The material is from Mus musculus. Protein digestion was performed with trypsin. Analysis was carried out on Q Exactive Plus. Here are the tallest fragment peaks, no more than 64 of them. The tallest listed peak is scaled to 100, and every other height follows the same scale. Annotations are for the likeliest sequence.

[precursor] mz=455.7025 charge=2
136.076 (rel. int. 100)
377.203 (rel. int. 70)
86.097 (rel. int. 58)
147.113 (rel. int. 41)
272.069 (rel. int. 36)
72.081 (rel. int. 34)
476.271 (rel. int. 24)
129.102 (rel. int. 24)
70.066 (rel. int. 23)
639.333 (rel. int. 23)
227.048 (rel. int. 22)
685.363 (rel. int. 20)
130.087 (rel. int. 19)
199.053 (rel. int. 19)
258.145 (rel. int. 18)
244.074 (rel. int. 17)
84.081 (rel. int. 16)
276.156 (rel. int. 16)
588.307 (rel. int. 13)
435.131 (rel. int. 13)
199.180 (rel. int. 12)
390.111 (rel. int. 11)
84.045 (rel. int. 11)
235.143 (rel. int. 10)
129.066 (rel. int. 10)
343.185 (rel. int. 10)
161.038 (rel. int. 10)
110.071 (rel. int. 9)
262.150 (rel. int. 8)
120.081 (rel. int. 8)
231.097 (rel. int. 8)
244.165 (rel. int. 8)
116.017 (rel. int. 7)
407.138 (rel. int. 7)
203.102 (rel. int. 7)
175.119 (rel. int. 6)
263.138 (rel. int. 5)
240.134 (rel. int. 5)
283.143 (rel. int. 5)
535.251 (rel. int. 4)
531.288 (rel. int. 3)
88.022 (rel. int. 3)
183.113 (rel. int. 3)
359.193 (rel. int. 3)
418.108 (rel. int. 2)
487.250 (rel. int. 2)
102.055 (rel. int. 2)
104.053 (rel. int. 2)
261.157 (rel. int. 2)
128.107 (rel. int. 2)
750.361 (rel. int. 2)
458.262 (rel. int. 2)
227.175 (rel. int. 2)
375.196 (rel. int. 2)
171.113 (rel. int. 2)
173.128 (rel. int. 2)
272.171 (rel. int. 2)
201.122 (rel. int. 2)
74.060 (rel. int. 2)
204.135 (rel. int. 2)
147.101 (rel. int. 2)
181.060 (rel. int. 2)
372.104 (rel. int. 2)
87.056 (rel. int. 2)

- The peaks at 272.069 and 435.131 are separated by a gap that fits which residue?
  Gap: 163.062 | Match: tyrosine (Y) | Residue mass: 163.063

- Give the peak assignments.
  - 147.11: y1 +K
- 276.16: y2 +E
- 377.20: y3 +T
- 476.27: y4 +V
- 639.33: y5 +Y
- 750.36: y6 +Q(-17.03)
- 272.07: b2 +C(+57.02)Q(-17.03)
- 435.13: b3 +Y
- 129.10: y1-H2O
- 130.09: y1-NH3
- 258.15: y2-H2O
- 359.19: y3-H2O
- 458.26: y4-H2O
- 418.11: b3-NH3
- 244.07: a2
- 407.14: a3
- 173.13: internal VT-CO
- 183.11: internal VT-H2O
- 201.12: internal VT
- 203.10: internal TE-CO
- 231.10: internal TE
- 235.14: internal YV-CO
- 263.14: internal YV
- 72.08: immonium V
- 74.06: immonium T
- 84.05: immonium E-H2O
- 84.08: immonium K-NH3
- 102.06: immonium E
- 136.08: immonium Y

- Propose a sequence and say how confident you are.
  C(+57.02)Q(-17.03)YVTEK, 0.90

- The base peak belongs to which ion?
  m/z 136.076 is immonium Y: the immonium ion of tyrosine.

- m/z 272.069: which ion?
  m/z 272.069 = b2; the first 2 residues (CQ), charge 1+.

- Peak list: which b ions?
  b2 and b3.

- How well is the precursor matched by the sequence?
  The calculated m/z equals 455.7024; accordingly, the error equals +0.3 ppm.